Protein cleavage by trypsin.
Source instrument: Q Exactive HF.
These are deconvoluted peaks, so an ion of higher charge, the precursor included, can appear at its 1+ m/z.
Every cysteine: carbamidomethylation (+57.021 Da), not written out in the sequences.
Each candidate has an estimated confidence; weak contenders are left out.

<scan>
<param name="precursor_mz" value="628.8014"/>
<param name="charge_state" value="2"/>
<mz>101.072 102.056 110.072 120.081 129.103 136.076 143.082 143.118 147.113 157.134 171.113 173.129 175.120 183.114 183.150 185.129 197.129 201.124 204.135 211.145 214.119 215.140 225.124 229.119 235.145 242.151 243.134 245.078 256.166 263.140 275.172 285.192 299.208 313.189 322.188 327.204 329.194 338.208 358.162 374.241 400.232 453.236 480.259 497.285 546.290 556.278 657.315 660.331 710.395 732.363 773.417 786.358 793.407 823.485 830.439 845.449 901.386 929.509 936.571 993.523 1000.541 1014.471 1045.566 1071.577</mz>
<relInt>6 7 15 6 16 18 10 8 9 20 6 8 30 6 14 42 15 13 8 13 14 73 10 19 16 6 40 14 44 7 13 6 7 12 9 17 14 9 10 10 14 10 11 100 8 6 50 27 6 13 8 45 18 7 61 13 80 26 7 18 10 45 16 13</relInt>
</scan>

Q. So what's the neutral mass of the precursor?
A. 1255.588 Da [(m/z − 1.00728) × 2].

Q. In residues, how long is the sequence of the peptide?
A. Its length is 11 residues.

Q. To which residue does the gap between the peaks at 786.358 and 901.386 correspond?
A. Difference 115.028, in line with aspartate (D) (residue mass 115.027).

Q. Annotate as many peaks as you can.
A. 175.120 (y1); 400.232 (y4); 497.285 (y5); 657.315 (y6); 786.358 (y7); 901.386 (y8); 1014.471 (y9); 243.134 (b2); 480.259 (y5-NH3); 225.124 (b2-H2O); 338.208 (b3-H2O); 453.236 (b4-H2O); 102.056 (a1); 215.140 (a2); 201.124 (internal LD-CO); 229.119 (internal LD); 245.078 (internal DE); 358.162 (internal LDE)

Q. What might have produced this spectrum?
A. ELLDECPPGAR (99%)